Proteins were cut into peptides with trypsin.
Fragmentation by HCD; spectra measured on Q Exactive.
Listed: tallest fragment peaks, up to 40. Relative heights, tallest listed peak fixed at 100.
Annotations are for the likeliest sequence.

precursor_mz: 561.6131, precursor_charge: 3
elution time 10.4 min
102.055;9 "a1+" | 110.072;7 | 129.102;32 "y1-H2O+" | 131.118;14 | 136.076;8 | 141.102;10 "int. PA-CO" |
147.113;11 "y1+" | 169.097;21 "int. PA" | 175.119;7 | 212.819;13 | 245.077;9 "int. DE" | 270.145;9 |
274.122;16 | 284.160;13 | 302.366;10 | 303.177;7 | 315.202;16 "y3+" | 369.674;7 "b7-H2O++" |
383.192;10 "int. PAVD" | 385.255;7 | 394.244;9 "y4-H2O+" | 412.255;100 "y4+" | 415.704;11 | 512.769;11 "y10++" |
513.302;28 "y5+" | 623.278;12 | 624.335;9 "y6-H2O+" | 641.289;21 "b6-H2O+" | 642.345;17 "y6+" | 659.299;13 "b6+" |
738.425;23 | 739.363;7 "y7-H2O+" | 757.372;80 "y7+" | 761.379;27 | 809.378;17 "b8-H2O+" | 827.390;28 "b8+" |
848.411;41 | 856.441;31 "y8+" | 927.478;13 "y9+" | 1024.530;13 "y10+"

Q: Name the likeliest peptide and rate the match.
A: EKENASPAVDETPPAK
Chance of being right: 99%

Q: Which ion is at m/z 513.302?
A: At m/z 513.302 the ion is y5+, which denotes the last 5 residues (TPPAK), charge 1+.